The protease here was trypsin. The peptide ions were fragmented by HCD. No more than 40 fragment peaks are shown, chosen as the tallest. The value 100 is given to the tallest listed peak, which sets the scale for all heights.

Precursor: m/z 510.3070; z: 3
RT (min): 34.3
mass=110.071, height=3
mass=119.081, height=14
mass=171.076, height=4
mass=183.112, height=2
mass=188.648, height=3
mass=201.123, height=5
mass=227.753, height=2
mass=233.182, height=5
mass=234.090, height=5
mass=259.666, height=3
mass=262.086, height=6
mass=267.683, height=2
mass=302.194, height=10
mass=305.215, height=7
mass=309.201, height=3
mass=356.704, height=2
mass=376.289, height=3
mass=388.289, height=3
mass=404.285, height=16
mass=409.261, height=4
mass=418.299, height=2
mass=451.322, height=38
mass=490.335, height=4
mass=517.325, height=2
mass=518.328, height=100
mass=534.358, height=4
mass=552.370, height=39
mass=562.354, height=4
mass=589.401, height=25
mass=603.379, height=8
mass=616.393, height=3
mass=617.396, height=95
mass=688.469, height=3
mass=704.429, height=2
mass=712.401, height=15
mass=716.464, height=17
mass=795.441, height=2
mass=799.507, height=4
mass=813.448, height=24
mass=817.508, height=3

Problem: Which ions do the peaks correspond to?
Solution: y1 at 451.322; y2 at 552.370; y3 at 712.401; y3++ at 356.704; y4 at 813.448; b1 at 404.285; b2 at 518.328; b3 at 617.396; b4 at 716.464; b5 at 817.508; y2-H2O at 534.358; y2-H2O++ at 267.683; y4-H2O at 795.441; b5-H2O at 799.507; a1 at 376.289; a2 at 490.335; a3 at 589.401; a4 at 688.469; int(VT-H2O) at 183.112; int(VT) at 201.123; int(TC(cam)-CO) at 234.090; int(TC(cam)) at 262.086; tag ion at 305.215

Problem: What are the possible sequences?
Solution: (tmtpro)-VNVVTC(cam)TK(tmtpro) (99%)